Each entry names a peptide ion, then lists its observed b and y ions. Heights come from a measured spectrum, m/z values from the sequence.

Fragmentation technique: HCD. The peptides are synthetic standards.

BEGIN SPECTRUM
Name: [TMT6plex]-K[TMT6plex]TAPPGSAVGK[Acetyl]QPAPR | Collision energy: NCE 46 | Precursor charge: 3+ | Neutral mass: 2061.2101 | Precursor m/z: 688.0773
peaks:
175.119	20 <y1>
272.172	28 <y2>
294.218	37 <b1++>
343.209	6 <y3>
344.742	100 <b2++>
380.260	93 <b3++>
428.786	22 <b4++>
440.262	64 <y4>
505.824	19 <b6++>
549.340	27 <b7++>
568.320	10 <y5>
584.858	20 <b8++>
587.428	42 <b1>
603.833	2 <y12++>
634.392	6 <b9++>
652.359	4 <y13++>
662.903	4 <b10++>
688.476	27 <b2>
738.426	7 <y6>
747.956	1 <b11++>
759.513	25 <b3>
795.447	42 <y7>
894.516	17 <y8>
965.553	10 <y9>
1052.585	10 <y10>
1097.672	3 <b7>
1109.606	19 <y11>
1168.709	2 <b8>
1206.659	32 <y12>
1303.712	17 <y13>
1324.799	2 <b10>
1374.749	2 <y14>
1475.797	2 <y15>
END SPECTRUM

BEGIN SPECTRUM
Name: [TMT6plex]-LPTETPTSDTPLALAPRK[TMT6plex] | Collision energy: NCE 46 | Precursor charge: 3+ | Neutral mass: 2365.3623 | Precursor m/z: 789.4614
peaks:
343.254	100 <b1>
350.737	1 <y4++>
376.276	48 <y1>
440.307	4 <b2>
442.798	3 <y6++>
541.355	13 <b3>
547.866	18 <y8++>
598.390	16 <y9++>
629.430	18 <y3>
655.903	1 <y10++>
670.397	40 <b4>
699.419	4 <y11++>
700.467	13 <y4>
749.943	3 <y12++>
771.445	28 <b5>
798.470	7 <y13++>
813.551	9 <y5>
884.588	13 <y6>
969.545	3 <b7>
997.672	7 <y7>
1094.725	25 <y8>
1171.604	6 <b9>
1195.772	14 <y9>
1310.799	3 <y10>
1397.831	3 <y11>
1498.879	2 <y12>
1595.932	5 <y13>
END SPECTRUM

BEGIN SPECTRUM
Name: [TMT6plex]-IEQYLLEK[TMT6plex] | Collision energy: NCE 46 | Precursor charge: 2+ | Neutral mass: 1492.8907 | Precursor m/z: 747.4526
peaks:
343.254	67 <b1>
376.276	52 <y1>
472.297	95 <b2>
505.318	31 <y2>
600.355	100 <b3>
618.402	26 <y3>
731.486	13 <y4>
763.419	61 <b4>
876.503	26 <b5>
894.550	6 <y5>
989.587	5 <b6>
1022.608	3 <y6>
1118.630	2 <b7>
1151.651	2 <y7>
END SPECTRUM

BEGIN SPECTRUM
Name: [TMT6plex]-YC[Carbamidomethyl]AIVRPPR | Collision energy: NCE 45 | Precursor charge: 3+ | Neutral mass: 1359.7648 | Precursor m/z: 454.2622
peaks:
175.119	90 <y1>
272.172	20 <y2>
369.224	61 <y3>
393.234	58 <b1>
404.761	3 <y7++>
484.777	6 <y8++>
545.307	8 <b7++>
553.264	100 <b2>
624.301	47 <b3>
624.394	3 <y5>
737.385	11 <b4>
836.454	4 <b5>
968.546	3 <y8>
END SPECTRUM

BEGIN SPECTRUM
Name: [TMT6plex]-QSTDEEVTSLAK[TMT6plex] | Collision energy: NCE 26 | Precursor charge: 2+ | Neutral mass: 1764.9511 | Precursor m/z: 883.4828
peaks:
358.229	56 <b1>
376.276	70 <y1>
445.261	19 <b2>
447.313	49 <y2>
546.308	12 <b3>
560.397	16 <y3>
647.429	23 <y4>
661.335	100 <b4>
748.477	50 <y5>
790.378	27 <b5>
847.545	28 <y6>
919.421	40 <b6>
976.588	22 <y7>
1018.489	41 <b7>
1105.630	73 <y8>
1119.537	18 <b8>
1206.569	17 <b9>
1220.657	15 <y9>
1319.653	22 <b10>
1321.705	13 <y10>
1390.690	39 <b11>
1408.737	50 <y11>
END SPECTRUM